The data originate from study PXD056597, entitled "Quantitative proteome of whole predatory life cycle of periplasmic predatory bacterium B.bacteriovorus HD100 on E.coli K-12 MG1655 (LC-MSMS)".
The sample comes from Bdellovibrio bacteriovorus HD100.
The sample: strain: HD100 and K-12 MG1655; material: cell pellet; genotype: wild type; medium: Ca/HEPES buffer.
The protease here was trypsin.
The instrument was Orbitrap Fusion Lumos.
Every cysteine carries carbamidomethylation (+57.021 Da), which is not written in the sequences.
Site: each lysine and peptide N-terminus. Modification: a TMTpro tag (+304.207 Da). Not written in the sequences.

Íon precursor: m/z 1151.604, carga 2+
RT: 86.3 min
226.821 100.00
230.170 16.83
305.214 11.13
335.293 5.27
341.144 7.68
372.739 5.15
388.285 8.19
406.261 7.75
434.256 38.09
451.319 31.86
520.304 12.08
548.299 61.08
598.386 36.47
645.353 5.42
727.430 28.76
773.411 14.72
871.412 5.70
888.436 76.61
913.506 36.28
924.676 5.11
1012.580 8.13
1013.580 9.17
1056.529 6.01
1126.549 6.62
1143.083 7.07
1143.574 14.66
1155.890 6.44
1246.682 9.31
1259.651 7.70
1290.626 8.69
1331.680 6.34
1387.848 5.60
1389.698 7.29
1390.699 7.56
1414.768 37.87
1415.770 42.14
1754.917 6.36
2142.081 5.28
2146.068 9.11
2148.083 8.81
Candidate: ENPQDPASFVWEFK (0.99)
Calculated mass: 2301.1927 Da | Explained intensity: 71% | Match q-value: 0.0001 | Protein match: Uncharacterized protein (Bd2436, Q6MKF8) | Position in protein: 443-456 | Organism: Bdellovibrio bacteriovorus
Peak annotations:
- 305.214: intact tag
- 341.144: int(PQD)
- 406.261: a1
- 434.256: b1
- 451.319: y1
- 520.304: a2
- 548.299: b2
- 598.386: y2
- 645.353: b3
- 727.430: y3
- 773.411: b4
- 871.412: b5-NH3
- 888.436: b5
- 913.506: y4
- 1012.580: y5
- 1013.580: y5 isotope
- 1056.529: b7
- 1143.083: precursor-NH3++
- 1246.682: y7
- 1290.626: b9
- 1389.698: b10
- 1390.699: b10 isotope
- 1414.768: y9
- 1415.770: y9 isotope
- 1754.917: y12